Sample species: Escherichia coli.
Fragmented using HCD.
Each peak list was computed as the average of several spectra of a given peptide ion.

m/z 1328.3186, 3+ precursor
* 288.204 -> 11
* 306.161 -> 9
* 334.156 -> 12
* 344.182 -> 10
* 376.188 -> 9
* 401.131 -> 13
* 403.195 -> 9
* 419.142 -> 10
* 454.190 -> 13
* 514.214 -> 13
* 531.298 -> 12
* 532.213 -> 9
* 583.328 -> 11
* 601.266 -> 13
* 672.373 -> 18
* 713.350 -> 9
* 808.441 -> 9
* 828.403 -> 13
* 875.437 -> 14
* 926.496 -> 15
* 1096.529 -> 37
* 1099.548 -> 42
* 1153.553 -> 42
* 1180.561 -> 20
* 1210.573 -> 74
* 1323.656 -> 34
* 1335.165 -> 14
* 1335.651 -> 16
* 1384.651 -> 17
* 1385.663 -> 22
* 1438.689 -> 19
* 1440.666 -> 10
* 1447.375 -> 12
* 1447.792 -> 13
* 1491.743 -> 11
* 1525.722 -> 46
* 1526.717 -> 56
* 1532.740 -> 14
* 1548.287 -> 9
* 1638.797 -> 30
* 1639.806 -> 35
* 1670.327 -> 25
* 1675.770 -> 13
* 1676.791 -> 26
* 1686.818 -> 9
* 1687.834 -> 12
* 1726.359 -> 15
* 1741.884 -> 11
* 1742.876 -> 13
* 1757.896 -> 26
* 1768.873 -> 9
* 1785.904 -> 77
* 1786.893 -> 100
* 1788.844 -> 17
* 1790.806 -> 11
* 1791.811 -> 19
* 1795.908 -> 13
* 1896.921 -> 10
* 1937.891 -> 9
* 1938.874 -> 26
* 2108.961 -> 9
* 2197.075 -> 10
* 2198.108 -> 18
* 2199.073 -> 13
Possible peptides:
- SEDSIIN[Deamidated]EIEAIRDTVPGFTGVISDLGGPTANMYMLR	0.90
Modifications: deamidation on N7; Molecular formula: C172H276N44O60S2; Calculated mass: 3981.9340 Da; Matched intensity: 46%; Cleavages seen: 12 of 36; Protein match: UPF0313 protein YgiQ (ygiQ, Q46861); Location: 407-443; Order taken from the database: S1-S4, I6-V16, P17-V22, P29-N32, M33-M35, L36-R37
Fragment annotation: 288.204 -> y2 | 401.131 -> b4-H2O | 403.195 -> internal-PGFT | 419.142 -> b4 | 514.214 -> b5-H2O | 713.350 -> y5 | 1096.529 -> y9 | 1153.553 -> y10 | 1210.573 -> y11 | 1323.656 -> y12 | 1438.689 -> y13 | 1525.722 -> y14 | 1526.717 -> y14 isotope | 1638.797 -> y15 | 1639.806 -> y15 isotope | 1726.359 -> y32^2 | 1768.873 -> b16-H2O | 1786.893 -> b16 | 2197.075 -> y21 | 2198.108 -> y21 isotope